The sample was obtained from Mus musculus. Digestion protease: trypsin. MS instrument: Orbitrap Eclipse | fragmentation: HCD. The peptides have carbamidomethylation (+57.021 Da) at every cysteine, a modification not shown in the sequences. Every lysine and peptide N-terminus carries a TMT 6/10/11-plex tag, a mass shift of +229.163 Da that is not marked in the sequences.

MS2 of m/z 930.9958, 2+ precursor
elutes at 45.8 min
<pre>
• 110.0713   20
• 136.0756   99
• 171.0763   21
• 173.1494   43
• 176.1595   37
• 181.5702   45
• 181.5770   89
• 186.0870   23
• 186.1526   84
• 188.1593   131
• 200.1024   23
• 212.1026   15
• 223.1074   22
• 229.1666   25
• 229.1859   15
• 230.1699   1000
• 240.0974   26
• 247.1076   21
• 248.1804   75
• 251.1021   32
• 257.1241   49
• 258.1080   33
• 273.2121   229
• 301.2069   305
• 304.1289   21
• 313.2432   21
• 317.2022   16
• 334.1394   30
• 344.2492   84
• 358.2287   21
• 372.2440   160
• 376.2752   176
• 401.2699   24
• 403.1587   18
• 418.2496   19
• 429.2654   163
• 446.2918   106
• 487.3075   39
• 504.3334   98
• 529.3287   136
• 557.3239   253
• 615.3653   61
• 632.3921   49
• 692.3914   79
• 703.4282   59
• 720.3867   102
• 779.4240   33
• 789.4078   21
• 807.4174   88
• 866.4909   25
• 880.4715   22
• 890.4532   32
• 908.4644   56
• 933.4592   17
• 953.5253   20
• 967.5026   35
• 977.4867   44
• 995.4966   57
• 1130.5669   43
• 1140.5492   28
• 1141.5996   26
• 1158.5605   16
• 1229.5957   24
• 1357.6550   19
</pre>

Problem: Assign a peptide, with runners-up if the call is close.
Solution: AAGQYSTSYAQQK
Match probability: 99%

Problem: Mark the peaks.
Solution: 230.1699 (intact tag), 301.2069 (b1), 557.3239 (b4), 273.2121 (a1), 376.2752 (y1), 429.2654 (b3), 372.2440 (b2), 529.3287 (a4), 720.3867 (b5), 136.0756 (immonium Y), 504.3334 (y2), 807.4174 (b6), 344.2492 (a2), 692.3914 (a5), 615.3653 (y3-NH3), 703.4282 (y4), 995.4966 (b8), 908.4644 (b7), 257.1241 (internal-QQ), 632.3921 (y3), 977.4867 (b8-H2O), 1130.5669 (a9), 487.3075 (y2-NH3), 967.5026 (a8), 779.4240 (a6), 890.4532 (b7-H2O), 251.1021 (internal-YS), 1140.5492 (b9-H2O), 1141.5996 (y8), 866.4909 (y5), 1229.5957 (b10), 401.2699 (a3), 186.0870 (internal-GQ), 200.1024 (internal-AQ), 223.1074 (internal-YS-CO), 880.4715 (a7), 789.4078 (b6-H2O), 953.5253 (y6), 1357.6550 (b11), 1158.5605 (b9)